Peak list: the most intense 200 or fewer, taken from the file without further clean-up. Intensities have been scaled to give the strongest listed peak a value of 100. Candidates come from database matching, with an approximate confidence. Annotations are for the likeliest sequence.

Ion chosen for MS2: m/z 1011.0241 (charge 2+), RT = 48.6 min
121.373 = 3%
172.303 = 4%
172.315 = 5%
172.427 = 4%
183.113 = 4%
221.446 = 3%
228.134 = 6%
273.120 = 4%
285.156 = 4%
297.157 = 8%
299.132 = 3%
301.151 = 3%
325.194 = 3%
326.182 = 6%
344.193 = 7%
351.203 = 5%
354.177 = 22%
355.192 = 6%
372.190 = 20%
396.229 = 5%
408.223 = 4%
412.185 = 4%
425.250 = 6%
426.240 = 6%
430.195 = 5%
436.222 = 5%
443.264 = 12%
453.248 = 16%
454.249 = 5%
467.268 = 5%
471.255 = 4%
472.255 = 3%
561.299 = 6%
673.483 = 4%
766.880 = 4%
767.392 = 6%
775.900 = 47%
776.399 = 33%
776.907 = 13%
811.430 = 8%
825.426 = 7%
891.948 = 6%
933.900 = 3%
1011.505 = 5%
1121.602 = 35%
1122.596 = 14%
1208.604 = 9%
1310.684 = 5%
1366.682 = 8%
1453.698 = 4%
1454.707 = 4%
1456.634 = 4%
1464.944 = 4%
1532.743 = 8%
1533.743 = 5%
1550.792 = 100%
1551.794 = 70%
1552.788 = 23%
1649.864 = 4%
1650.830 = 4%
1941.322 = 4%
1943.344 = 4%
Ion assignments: 228.134 internal VGA, 285.156 internal GGVA, 301.151 b4, 325.194 y3, 344.193 a5, 354.177 b5-H2O, 372.190 b5, 396.229 y4, 430.195 internal PSGTS, 443.264 a6, 453.248 b6-H2O, 454.249 b6-H2O isotope, 467.268 y5, 471.255 b6, 561.299 y13 2+, 766.880 y18-H2O 2+, 767.392 y18-NH3 2+, 775.900 y18 2+, 776.399 y18 2+ isotope, 776.907 y18 2+ 2nd isotope, 811.430 y9, 825.426 y19 2+, 1121.602 y13, 1122.596 y13 isotope, 1366.682 y16, 1550.792 y18, 1551.794 y18 isotope, 1552.788 y18 2nd isotope, 1649.864 y19
First choice: GSVGAVPSGTSPGGVATTAAAGSR(+6.02) - 0.90
Formula: C76[13C]6H139N27O32; Monoisotopic mass: 2020.0281 Da; Intensity explained: 76%; Bonds covered: 9 of 23; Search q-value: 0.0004; Source protein: NF-X1-type zinc finger protein NFXL1 (NFXL1, Q6ZNB6); Protein positions: 40-63; Taxon: Homo sapiens; Precursor neutral mass: 2020.034 Da

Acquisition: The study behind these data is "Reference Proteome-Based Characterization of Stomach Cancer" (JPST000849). Species of origin: Homo sapiens. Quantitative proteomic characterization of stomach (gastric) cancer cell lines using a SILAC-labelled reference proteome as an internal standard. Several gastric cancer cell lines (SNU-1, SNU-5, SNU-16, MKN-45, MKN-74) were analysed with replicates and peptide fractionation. The protease here was trypsin. Instrument and fragmentation method: Q Exactive, HCD.